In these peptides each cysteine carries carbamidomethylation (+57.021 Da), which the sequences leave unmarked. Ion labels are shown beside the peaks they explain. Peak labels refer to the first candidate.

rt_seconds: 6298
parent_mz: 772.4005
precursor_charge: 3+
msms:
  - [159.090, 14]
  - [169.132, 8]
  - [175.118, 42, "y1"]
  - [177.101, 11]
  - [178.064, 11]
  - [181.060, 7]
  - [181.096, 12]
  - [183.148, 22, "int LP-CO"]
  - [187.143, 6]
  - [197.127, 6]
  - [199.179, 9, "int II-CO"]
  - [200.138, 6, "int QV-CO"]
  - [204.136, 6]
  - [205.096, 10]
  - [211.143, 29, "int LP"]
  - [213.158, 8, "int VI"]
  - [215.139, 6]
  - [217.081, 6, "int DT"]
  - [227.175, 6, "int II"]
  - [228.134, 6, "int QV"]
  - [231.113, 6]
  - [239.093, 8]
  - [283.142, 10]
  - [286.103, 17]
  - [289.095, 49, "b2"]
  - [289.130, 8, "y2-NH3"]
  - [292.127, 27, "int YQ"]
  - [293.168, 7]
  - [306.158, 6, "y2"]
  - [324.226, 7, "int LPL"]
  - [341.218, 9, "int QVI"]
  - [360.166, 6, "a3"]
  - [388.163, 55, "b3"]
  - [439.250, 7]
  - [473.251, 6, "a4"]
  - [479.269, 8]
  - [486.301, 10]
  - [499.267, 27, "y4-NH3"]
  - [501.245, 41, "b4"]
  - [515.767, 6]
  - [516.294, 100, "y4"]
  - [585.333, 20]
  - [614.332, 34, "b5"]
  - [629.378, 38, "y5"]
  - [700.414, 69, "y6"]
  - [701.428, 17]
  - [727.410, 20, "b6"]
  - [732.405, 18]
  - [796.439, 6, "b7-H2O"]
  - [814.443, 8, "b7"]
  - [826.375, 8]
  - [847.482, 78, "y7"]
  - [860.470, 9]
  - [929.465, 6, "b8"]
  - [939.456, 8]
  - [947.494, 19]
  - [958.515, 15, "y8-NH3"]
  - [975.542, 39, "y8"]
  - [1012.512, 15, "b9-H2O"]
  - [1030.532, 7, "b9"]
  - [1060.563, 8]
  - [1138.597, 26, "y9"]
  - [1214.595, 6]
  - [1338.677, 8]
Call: CQVIILSDTFYQFALPLMR
Assignment confidence: near certain
Theoretical neutral mass: 2314.1854 Da
Precursor mass error: -2.5 ppm
Backbone bonds with an ion: 16 of 18
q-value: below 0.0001
Order not shown by the fragments: C1-Q2, P16-L17

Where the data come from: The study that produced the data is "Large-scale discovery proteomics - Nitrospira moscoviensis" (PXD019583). Species: Nitrospira moscoviensis. Protease used: trypsin. Measurements were performed with Q Exactive as the instrument.